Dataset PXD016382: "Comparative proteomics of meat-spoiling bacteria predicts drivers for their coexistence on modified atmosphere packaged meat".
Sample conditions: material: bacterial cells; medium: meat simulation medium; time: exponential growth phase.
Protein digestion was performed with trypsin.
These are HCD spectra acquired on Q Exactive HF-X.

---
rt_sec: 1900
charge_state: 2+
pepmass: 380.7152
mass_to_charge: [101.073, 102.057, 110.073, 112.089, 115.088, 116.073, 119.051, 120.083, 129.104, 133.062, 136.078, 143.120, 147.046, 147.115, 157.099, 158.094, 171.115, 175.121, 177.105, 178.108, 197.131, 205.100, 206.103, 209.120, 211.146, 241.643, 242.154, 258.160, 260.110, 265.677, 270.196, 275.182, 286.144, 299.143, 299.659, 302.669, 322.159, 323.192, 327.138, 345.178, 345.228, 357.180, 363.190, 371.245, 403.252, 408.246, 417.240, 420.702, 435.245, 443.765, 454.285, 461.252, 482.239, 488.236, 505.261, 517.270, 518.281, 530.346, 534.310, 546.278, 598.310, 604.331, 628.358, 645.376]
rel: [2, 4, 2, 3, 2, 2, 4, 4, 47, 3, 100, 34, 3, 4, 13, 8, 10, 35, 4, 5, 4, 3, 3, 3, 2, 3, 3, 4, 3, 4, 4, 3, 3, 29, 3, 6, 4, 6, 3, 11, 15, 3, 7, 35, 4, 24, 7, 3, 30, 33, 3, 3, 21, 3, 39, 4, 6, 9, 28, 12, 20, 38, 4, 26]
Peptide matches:
1. GVVC(+57.02)GIR, probability 0.95
Formula: C31H57N11O9S
Calculated mass: 759.4061 Da
Explained intensity: 27%
Bonds covered: 4 of 6
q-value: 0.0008
Order not shown by the fragments: G1-V2, G5-I6
Peak identities: 129.104 is a2+, 505.261 is y4+, 604.331 is y5+, 175.121 is y1+, 345.228 is y3+, 157.099 is b2+, 158.094 is y1-NH3+, 302.669 is y5++, 270.196 is y2-H2O+, 488.236 is y4-NH3+, 112.089 is immonium R-NH3